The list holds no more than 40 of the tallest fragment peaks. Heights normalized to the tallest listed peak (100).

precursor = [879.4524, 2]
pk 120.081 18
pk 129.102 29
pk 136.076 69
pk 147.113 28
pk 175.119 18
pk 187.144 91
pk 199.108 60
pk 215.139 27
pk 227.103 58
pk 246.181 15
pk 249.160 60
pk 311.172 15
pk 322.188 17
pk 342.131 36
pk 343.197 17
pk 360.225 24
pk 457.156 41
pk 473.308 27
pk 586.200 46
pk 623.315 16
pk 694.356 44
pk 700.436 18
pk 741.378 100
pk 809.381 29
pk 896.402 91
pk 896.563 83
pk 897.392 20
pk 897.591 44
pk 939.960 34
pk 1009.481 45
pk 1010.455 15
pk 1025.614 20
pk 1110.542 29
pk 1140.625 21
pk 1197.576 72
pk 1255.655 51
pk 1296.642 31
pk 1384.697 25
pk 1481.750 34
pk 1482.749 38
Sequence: LYPEDDEPVNILNVK [0.99]
Chemical formula: C79H124N18O27
Monoisotopic mass: 1756.8883 Da
Share of listed intensity explained: 50%
Bond coverage: 10 of 14
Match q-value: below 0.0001
From protein: Vitellogenin domain-containing protein (pum2, A0A8C4GTF6)
Location: 123-137
Species: Dicentrarchus labrax
Precursor neutral mass: 1756.890 Da
Explained peaks:
- 129.10: y1-H2O
- 136.08: Y immonium
- 147.11: y1
- 246.18: y2
- 249.16: a2
- 311.17: int PVN
- 342.13: int PED
- 343.20: y3-NH3
- 360.23: y3
- 457.16: int PEDD
- 473.31: y4
- 586.20: int PEDDE
- 700.44: y6
- 741.38: y13^2
- 896.56: y8
- 1140.63: y10
- 1255.66: y11
- 1384.70: y12
- 1481.75: y13
- 1482.75: y13 13C

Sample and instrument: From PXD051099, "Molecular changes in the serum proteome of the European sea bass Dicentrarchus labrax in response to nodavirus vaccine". The sample was prepared from Dicentrarchus labrax. Enzyme used for proteolysis: trypsin. Run on Orbitrap Exploris 480.